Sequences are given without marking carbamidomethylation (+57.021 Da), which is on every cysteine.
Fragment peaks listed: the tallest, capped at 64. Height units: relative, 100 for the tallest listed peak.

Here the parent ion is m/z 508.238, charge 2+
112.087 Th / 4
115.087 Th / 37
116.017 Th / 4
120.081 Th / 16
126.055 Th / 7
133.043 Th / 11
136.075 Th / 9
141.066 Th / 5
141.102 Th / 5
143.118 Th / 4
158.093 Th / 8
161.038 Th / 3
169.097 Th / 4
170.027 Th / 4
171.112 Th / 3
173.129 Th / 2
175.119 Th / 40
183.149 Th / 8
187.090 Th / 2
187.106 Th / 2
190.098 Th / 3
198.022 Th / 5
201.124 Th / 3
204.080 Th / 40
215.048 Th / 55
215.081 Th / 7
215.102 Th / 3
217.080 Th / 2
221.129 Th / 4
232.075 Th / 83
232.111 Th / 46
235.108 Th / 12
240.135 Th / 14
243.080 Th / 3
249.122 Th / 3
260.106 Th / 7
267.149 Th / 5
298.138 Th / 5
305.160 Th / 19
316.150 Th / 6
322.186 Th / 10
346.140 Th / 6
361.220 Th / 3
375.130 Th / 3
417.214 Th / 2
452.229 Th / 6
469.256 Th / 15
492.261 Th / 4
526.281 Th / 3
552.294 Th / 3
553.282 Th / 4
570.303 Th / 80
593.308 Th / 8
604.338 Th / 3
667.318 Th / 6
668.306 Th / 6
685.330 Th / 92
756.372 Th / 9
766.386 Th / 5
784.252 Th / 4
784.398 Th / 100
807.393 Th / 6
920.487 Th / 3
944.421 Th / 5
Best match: ACVDTFFR (prob. 99%)
Cleavages seen: 7 of 7
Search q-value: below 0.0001
Neutral mass: 1014.461 Da
Order not fixed by the main ion series: none
Identified fragments:
Imm-R-NH3: 112.09
Imm-F: 120.08
Imm-C(cam): 133.04
y1-NH3: 158.09
y1: 175.12
int. VD-CO: 187.11
a2: 204.08
int. VD: 215.10
int. DT: 217.08
int. TF-CO: 221.13
b2: 232.08
int. CV-CO: 232.11
int. TF: 249.12
int. CV: 260.11
int. VDT-H2O: 298.14
y2-NH3: 305.16
int. VDT: 316.15
y2: 322.19
int. CVD: 375.13
y3-NH3: 452.23
y3: 469.26
y4-H2O: 552.29
y4-NH3: 553.28
y4: 570.30
y5-H2O: 667.32
y5-NH3: 668.31
y5: 685.33
y6-H2O: 766.39
y6: 784.40
y7: 944.42

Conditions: Species: Chlamydomonas reinhardtii. Conditions of this sample: strain: 21gr (CC-1690, mt+); genotype: wild type; material: cilia. The digesting enzyme was trypsin. Spectra were recorded on Q Exactive HF using HCD fragmentation.